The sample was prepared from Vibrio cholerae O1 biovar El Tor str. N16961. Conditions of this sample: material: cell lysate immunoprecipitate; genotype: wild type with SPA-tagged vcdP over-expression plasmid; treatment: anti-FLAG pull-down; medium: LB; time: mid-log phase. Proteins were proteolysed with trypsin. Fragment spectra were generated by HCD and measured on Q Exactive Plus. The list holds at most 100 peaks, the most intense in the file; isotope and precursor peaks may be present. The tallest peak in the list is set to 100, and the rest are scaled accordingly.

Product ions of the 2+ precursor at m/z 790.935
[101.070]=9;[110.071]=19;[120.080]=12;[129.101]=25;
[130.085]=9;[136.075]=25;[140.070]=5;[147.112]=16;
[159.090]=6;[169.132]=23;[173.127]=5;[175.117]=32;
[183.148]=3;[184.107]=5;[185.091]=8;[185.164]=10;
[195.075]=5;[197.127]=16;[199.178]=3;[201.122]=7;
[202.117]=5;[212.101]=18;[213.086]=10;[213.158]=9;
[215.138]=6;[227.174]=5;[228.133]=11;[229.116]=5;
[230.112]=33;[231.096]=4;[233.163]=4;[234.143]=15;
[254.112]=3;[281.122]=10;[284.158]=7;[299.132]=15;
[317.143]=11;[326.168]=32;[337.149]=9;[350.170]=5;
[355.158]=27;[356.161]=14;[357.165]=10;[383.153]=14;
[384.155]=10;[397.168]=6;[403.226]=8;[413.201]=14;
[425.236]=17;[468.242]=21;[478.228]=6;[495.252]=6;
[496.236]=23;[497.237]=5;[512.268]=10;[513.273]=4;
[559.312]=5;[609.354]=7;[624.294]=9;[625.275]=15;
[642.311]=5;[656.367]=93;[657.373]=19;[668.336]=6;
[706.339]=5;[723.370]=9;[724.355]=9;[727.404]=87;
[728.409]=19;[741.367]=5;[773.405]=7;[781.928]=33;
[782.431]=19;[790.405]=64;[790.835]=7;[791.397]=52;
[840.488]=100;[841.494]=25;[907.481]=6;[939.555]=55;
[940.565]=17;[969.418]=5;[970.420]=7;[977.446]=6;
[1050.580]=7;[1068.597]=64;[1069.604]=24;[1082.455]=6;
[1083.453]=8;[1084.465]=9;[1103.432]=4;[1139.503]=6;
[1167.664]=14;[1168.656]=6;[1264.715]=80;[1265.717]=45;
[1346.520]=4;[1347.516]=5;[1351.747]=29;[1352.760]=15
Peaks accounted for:
175.117,y1
403.226,y3
559.312,y5
656.367,y6
727.404,y7
840.488,y8
939.555,y9
1068.597,y10
1167.664,y11
1264.715,y12
1351.747,y13
230.112,b2
317.143,b3
741.367,b7
1050.580,y10-H2O
212.101,b2-H2O
213.086,b2-NH3
299.132,b3-H2O
397.168,b4-NH3
495.252,b5-H2O
496.236,b5-NH3
624.294,b6-H2O
625.275,b6-NH3
907.481,b9-H2O
101.070,a1
202.117,a2
781.928,parent-H2O(2+)
169.132,internal-PV-CO
185.091,internal-SP
185.164,internal-VI-CO
197.127,internal-PV
201.122,internal-VE-CO
213.158,internal-VI
229.116,internal-VE
284.158,internal-SPV
326.168,internal-PVE
413.201,internal-SPVE
425.236,internal-PVEV
609.354,internal-PVEVIA
497.237,b5-NH3+i
657.373,y6+i
728.409,y7+i
782.431,parent-H2O(2+)+i
841.494,y8+i
940.565,y9+i
1069.604,y10+i
1265.717,y12+i
1352.760,y13+i
Best hit: QTSPVEVIAPGVIDR
ID confidence: 0.99
Cleavages seen: 11 of 14
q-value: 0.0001
Source protein: ATP synthase subunit alpha (atpA, Q9KNH3)
Position in protein: 125-139
Species: Vibrio cholerae
Observed mass: 1579.855 Da